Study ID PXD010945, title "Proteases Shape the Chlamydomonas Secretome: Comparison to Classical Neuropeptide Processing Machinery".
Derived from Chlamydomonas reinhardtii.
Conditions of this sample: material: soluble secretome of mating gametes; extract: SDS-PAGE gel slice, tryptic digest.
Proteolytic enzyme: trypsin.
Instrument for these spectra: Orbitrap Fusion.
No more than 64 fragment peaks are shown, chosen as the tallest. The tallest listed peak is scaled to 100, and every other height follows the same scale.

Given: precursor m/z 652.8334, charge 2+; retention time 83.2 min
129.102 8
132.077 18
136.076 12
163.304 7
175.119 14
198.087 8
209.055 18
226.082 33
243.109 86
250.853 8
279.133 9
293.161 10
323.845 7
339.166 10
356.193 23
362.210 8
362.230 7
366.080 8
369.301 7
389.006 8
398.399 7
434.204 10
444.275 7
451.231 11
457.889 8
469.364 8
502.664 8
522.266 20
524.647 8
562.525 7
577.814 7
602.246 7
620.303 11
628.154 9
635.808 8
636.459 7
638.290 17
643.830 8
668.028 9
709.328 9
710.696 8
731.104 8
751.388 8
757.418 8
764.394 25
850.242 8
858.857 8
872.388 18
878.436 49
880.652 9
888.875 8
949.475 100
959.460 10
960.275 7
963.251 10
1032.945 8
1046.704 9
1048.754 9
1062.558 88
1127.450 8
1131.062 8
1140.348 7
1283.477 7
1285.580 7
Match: NQLANLEAFER - very strong, 99%
Molecular formula: C56H89N17O19; Calculated monoisotopic mass: 1303.6521 Da; Precursor mass error: +0.1 ppm; Explained intensity: 51%; Cleavages seen: 7 of 10; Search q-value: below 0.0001
Ion assignments: 175.119 -> y1+ | 226.082 -> b2-NH3+ | 243.109 -> b2+ | 339.166 -> b3-NH3+ | 356.193 -> b3+ | 434.204 -> y3-NH3+ | 451.231 -> y3+ | 522.266 -> y4+ | 643.830 -> parent-H2O++ | 764.394 -> y6+ | 878.436 -> y7+ | 949.475 -> y8+ | 1062.558 -> y9+